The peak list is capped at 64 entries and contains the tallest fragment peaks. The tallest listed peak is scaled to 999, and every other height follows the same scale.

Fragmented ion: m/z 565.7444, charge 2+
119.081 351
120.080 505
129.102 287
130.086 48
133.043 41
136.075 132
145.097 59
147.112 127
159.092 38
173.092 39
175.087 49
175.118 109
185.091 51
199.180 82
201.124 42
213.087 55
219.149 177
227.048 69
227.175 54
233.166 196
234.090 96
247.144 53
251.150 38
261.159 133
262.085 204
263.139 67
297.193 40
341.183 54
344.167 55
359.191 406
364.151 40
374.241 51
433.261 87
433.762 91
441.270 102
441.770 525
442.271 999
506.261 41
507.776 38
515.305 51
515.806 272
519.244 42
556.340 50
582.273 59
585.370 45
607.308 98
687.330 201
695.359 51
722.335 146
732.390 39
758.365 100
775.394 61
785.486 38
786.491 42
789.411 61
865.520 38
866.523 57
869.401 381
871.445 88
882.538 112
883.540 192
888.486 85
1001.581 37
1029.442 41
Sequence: TC[Carbamidomethyl]FDTFPDK (near certain)
Modifications: carbamidomethylation on C2
Monoisotopic mass: 1129.4750 Da
Precursor mass error: -0.7 ppm
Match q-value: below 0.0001
Precursor neutral mass: 1129.474 Da
Residues whose order the peaks leave open: P7-D8
Labelled peaks: 120.08 = Imm-F, 359.19 = y3, 869.40 = y7, 129.10 = y1-H2O, 262.09 = b2, 722.34 = y6, 147.11 = y1, 607.31 = y5, 234.09 = a2, 341.18 = y3-H2O, 130.09 = y1-NH3, 133.04 = Imm-C(cam), 1029.44 = y8, 506.26 = y4, 364.15 = int FDT

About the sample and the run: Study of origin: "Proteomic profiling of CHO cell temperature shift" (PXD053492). The sample was sourced from Cricetulus griseus. Conditions of this sample: strain: CHO-K1 (monoclonal antibody producing); material: cells; medium: SFM-II; treatment: 37 °C (no shift). The protease used was trypsin. Which instrument and fragmentation? Orbitrap Eclipse and HCD.